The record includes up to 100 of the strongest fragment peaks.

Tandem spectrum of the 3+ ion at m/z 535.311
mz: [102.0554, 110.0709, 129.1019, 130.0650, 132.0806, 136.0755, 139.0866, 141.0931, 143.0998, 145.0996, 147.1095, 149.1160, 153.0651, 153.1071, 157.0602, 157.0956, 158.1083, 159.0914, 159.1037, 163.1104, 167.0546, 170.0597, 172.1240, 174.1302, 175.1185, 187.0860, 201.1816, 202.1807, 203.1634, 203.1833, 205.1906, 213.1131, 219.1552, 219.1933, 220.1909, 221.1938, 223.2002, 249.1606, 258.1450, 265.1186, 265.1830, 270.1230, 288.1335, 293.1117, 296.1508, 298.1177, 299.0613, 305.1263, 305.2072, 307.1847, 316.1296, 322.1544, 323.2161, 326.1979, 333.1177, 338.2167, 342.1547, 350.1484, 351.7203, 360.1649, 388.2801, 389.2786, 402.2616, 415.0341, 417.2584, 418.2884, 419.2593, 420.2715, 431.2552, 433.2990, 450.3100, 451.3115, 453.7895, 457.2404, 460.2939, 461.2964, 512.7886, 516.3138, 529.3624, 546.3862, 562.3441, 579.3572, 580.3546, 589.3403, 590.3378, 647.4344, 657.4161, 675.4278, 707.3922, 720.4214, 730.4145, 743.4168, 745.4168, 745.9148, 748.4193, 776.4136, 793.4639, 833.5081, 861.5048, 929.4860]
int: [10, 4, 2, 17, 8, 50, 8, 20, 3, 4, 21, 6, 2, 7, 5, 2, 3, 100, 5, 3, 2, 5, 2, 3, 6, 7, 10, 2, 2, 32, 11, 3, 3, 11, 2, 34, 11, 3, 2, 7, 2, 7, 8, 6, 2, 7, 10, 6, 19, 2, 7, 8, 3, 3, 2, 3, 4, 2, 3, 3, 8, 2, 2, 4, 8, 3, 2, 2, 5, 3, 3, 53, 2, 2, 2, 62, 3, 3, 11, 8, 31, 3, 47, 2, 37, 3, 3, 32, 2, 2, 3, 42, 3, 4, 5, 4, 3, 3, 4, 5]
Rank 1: IK(+304.21)EWYEK(+304.21) [99%]
Chemical formula: C62[13C]14H118N16[15N]2O19 | Monoisotopic mass: 1602.9231 Da | Intensity explained: 48% | Cleavages seen: 6 of 6 | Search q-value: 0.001 | Precursor neutral mass: 1602.911 Da | Order not shown by the fragments: none
Explained peaks: [(451.3115, "y1"), (580.3546, "y2"), (743.4168, "y3"), (929.4860, "y4"), (745.9148, "y6 2+"), (546.3862, "b2"), (675.4278, "b3"), (338.2167, "b3 2+"), (861.5048, "b4"), (431.2552, "b4 2+"), (512.7886, "b5 2+"), (562.3441, "y2-H2O"), (529.3624, "b2-NH3"), (265.1830, "b2-NH3 2+"), (657.4161, "b3-H2O"), (647.4344, "a3"), (833.5081, "a4"), (293.1117, "internal YE"), (322.1544, "internal WY-CO"), (350.1484, "internal WY"), (730.4145, "internal K(+304.21)EW-H2O"), (748.4193, "internal K(+304.21)EW"), (102.0554, "Imm-E"), (136.0755, "Imm-Y"), (159.0914, "Imm-W"), (305.2072, "tag ion")]

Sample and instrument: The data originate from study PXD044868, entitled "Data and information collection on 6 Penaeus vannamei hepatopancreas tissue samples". The sample comes from Penaeus vannamei. The sample: material: hepatopancreas; treatment: white spot syndrome virus infection; time: 12 h post infection. The sample was digested using trypsin. Tandem mass spectra were obtained on Q Exactive HF.